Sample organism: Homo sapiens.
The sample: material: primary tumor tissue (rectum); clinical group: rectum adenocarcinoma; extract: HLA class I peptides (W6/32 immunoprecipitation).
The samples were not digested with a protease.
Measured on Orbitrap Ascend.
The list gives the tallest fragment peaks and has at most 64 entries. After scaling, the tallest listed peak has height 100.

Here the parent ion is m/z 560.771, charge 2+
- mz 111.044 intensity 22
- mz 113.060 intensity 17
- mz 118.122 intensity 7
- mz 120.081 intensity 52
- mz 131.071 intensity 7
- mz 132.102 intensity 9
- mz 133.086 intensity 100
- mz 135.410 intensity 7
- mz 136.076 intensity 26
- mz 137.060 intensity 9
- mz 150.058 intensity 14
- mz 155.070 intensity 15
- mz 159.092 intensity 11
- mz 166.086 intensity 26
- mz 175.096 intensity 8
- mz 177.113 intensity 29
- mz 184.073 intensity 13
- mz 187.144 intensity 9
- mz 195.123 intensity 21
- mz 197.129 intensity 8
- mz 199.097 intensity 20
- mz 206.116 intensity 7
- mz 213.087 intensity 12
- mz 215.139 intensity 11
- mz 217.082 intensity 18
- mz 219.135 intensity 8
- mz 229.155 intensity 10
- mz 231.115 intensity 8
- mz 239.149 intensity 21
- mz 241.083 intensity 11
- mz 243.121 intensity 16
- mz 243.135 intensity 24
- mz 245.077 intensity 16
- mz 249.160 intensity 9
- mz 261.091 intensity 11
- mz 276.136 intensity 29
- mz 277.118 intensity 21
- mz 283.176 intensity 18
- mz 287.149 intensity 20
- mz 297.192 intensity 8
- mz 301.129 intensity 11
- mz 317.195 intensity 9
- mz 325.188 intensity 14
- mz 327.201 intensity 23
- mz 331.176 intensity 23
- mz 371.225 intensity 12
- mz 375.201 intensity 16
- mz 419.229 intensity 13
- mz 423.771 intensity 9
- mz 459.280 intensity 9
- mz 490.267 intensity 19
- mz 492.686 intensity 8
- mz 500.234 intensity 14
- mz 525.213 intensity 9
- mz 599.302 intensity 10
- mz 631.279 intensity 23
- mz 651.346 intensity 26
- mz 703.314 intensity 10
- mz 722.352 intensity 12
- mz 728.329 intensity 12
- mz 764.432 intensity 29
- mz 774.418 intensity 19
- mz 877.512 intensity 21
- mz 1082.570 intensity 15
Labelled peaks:
  120.081 immonium F
  166.086 y1
  215.139 a2
  243.135 b2
  276.136 y2-18
  277.118 y2-17
  375.201 y3-18
  490.267 y4
  500.234 b4
  631.279 b5
  728.329 b6
Proposed sequence: LEQEMPVQF
Match probability: 99%
Mods: none
Elemental formula: C50H77N11O16S
Matched intensity: 23%
Bond coverage: 5 of 8
Protein match: Nardilysin (NRDC, O43847)
Taxon: Homo sapiens
Neutral mass: 1119.527 Da